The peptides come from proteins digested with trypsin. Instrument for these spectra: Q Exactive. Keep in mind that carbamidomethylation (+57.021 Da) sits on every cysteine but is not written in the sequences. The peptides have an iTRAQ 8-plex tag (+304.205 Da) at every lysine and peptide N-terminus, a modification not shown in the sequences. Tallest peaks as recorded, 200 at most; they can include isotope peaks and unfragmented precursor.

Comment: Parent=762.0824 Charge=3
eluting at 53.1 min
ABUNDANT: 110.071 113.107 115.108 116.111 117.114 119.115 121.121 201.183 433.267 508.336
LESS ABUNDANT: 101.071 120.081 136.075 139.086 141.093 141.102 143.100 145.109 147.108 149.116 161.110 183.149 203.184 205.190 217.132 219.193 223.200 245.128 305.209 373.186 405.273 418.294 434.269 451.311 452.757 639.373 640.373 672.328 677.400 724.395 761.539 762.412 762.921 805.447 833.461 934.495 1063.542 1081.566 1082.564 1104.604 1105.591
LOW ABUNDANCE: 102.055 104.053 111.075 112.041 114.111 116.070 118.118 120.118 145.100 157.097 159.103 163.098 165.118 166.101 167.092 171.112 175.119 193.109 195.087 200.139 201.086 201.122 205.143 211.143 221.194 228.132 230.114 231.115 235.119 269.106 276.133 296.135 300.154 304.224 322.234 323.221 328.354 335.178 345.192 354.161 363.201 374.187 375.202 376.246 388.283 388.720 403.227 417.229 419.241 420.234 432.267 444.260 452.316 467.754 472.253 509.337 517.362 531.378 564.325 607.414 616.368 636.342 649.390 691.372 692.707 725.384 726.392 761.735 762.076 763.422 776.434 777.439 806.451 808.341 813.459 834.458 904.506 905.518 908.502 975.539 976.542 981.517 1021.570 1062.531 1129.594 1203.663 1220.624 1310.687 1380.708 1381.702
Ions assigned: 451.31 is y1, 508.34 is y2, 639.37 is y3, 776.43 is y4, 388.72 is y4^2, 833.46 is y5, 417.23 is y5^2, 934.50 is y6, 467.75 is y6^2, 1081.57 is y7, 1380.71 is y10, 433.27 is b1, 677.40 is b3, 805.45 is b4, 904.51 is b5, 975.54 is b6, 1104.60 is b7, 1203.66 is b8, 1063.54 is y7-H2O, 405.27 is a1, 649.39 is a3, 762.08 is p^3, 300.15 is int(VAE), 373.19 is int(PFQ), 375.20 is int(FQV), 472.25 is int(PFQV), 672.33 is int(PFQVAE), 101.07 is imm Q, 102.06 is imm E, 104.05 is imm M, 110.07 is imm H, 305.21 is tag ion, 113.11 is tag reporter, 114.11 is tag reporter, 115.11 is tag reporter, 116.11 is tag reporter, 117.11 is tag reporter, 118.12 is tag reporter, 119.12 is tag reporter, 120.12 is tag reporter, 121.12 is tag reporter, 111.08 is imm H M+1, 374.19 is int(PFQ) M+1, 434.27 is b1 M+1, 452.32 is y1 M+1, 509.34 is y2 M+1, 640.37 is y3 M+1, 762.41 is p^3 M+1, 777.44 is y4 M+1, 806.45 is b4 M+1, 834.46 is y5 M+1, 905.52 is b5 M+1, 976.54 is b6 M+1, 1082.56 is y7 M+1, 1381.70 is y10 M+1
Top candidate: QPFQVAEVFTGHMGK (near certain)
Mods: only the fixed ones | Monoisotopic mass: 2283.2295 Da | Mass error: -1.8 ppm | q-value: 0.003 | Observed mass: 2283.225 Da | Specificity: one end was not made by the enzyme | Stretches of unproven order: P2-F3